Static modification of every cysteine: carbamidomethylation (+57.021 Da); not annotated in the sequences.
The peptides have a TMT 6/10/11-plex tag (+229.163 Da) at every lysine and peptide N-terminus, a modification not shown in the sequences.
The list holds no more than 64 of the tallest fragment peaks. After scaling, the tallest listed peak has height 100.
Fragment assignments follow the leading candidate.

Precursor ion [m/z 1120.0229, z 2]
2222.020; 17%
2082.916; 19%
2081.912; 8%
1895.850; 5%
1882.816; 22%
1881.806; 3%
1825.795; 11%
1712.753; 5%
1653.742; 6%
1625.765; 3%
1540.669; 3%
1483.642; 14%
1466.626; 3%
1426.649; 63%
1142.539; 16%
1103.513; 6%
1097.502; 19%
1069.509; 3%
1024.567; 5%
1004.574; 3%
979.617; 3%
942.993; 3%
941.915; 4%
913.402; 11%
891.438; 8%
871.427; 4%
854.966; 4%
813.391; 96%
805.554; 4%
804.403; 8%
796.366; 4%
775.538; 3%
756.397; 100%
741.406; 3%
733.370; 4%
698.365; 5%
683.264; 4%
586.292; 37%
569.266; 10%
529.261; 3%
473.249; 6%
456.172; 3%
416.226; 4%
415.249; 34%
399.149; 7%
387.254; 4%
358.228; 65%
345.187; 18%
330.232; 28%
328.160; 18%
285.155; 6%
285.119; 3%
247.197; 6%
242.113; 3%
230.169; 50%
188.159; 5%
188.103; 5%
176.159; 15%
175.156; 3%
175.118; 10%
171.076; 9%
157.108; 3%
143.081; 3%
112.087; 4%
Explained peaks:
m/z 175.12: y1
m/z 345.19: y3
m/z 416.23: y4
m/z 473.25: y5
m/z 586.29: y6
m/z 756.40: y8
m/z 871.43: y9
m/z 1142.54: y12
m/z 1426.65: y15
m/z 1881.81: y20
m/z 358.23: b1
m/z 415.25: b2
m/z 698.37: b5
m/z 813.39: b6
m/z 1097.50: b9
m/z 1483.64: b13
m/z 1540.67: b14
m/z 1653.74: b15
m/z 157.11: y1-H2O
m/z 328.16: y3-NH3
m/z 569.27: y6-NH3
m/z 796.37: b6-NH3
m/z 1466.63: b13-NH3
m/z 330.23: a1
m/z 387.25: a2
m/z 1069.51: a9
m/z 1625.77: a15
m/z 143.08: int GP(+15.99)-CO
m/z 171.08: int GP(+15.99)
m/z 242.11: int P(+15.99)GA
m/z 285.12: int P(+15.99)GN
m/z 399.15: int P(+15.99)P(+15.99)GD
m/z 456.17: int P(+15.99)GDP(+15.99)G
m/z 112.09: imm(R-NH3)
m/z 230.17: whole tag
Possible sequences:
1. QGP(+15.99)P(+15.99)GDP(+15.99)GNP(+15.99)GTDGLP(+15.99)GAP(+15.99)GR [leaning]

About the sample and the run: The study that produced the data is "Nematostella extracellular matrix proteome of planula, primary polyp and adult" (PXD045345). This sample is of Nematostella vectensis origin. Recorded for this sample: material: decellularized mesoglea (extracellular matrix). The digest was prepared with trypsin. Spectra from Q Exactive.